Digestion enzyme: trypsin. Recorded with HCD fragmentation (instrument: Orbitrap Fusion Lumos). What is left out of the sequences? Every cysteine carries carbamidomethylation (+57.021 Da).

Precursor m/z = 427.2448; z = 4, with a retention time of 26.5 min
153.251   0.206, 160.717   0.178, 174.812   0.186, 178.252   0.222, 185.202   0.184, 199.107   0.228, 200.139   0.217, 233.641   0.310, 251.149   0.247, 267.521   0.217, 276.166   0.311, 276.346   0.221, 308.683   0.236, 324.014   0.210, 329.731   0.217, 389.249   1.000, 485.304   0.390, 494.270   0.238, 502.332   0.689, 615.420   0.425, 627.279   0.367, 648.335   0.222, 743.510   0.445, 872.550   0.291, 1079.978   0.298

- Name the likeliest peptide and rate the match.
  {"LHGSVDQPEKIILTR": "confident"}

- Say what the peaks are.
  389.249 = y3, 502.332 = y4, 743.510 = y6, 615.420 = y5, 485.304 = y8++, 276.166 = y2, 872.550 = y7, 251.149 = b2, 494.270 = b5

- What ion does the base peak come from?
  At m/z 389.249: y3, corresponding to the last 3 residues (LTR), charge 1+.

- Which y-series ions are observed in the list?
  y2, y3, y4, y5, y6, y7 and y8.